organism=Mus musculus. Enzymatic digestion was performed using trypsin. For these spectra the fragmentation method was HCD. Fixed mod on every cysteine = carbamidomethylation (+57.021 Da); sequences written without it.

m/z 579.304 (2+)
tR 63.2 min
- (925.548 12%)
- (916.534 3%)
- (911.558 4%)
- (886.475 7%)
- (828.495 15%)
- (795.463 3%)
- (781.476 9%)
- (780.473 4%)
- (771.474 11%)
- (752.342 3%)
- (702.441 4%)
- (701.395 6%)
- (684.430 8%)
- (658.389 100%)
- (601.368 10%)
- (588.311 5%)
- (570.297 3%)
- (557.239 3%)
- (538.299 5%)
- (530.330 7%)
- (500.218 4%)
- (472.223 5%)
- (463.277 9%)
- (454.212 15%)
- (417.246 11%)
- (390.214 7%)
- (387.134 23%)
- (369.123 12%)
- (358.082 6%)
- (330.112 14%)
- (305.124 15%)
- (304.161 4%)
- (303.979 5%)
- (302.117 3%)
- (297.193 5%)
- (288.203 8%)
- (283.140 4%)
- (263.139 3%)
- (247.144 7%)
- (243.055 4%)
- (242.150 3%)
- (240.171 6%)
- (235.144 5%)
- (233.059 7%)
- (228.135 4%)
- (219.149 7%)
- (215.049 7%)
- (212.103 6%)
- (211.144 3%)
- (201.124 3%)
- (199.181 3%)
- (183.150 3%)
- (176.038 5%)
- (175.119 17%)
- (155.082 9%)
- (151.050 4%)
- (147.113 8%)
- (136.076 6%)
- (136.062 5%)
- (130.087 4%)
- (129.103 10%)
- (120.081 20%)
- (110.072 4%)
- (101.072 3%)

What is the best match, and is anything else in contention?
{"[+27.9949]-M[+15.9949]GPGIGAILER": 0.90}

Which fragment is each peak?
y1 = 175.119, y2 = 304.161, y3 = 417.246, y4 = 530.330, y5 = 601.368, y6 = 658.389, y7 = 771.474, y8 = 828.495, y9 = 925.548, y9++ = 463.277, b1 = 176.038, b2 = 233.059, b3 = 330.112, b4 = 387.134, b5 = 500.218, b6 = 557.239, b2-H2O = 215.049, b4-H2O = 369.123, a3 = 302.117, a5 = 472.223, precursor-H2O++ = 570.297, int(GP) = 155.082, int(GPG) = 212.103, int(GIG) = 228.135, int(IGA) = 242.150

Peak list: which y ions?
y1, y2, y3, y4, y5, y6, y7, y8 and y9.

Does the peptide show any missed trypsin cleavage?
Zero missed sites.